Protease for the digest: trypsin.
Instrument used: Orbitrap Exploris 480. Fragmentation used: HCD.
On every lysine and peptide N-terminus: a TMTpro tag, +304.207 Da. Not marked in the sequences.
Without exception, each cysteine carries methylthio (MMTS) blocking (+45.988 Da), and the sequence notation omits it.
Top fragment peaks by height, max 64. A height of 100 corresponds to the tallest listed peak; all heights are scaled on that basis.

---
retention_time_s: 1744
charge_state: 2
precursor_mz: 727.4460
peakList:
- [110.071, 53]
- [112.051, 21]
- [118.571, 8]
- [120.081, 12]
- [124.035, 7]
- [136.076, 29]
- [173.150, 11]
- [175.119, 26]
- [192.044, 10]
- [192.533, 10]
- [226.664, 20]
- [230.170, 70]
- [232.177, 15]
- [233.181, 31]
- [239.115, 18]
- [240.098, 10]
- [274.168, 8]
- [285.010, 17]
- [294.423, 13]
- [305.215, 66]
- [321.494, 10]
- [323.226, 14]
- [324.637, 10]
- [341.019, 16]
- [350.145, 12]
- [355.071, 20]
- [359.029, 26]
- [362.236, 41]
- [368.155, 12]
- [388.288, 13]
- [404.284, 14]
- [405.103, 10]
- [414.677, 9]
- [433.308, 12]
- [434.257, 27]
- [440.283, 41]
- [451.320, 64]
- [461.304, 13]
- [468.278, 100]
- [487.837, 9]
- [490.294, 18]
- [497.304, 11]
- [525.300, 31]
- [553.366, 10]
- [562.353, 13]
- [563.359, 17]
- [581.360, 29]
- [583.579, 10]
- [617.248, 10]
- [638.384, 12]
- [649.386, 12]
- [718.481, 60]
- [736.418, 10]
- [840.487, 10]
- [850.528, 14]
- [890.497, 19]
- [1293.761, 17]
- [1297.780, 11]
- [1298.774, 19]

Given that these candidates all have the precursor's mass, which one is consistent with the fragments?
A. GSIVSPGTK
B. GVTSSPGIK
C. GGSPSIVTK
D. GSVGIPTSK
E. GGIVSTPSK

Selected: B, GVTSSPGIK.

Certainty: high
Peaks accounted for: 305.215 = whole tag, 451.320 = y1, 718.481 = y4, 362.236 = b1, 890.497 = b7, 461.304 = b2, 562.353 = b3, 433.308 = a2, 649.386 = b4, 497.304 = y7^2, 736.418 = b5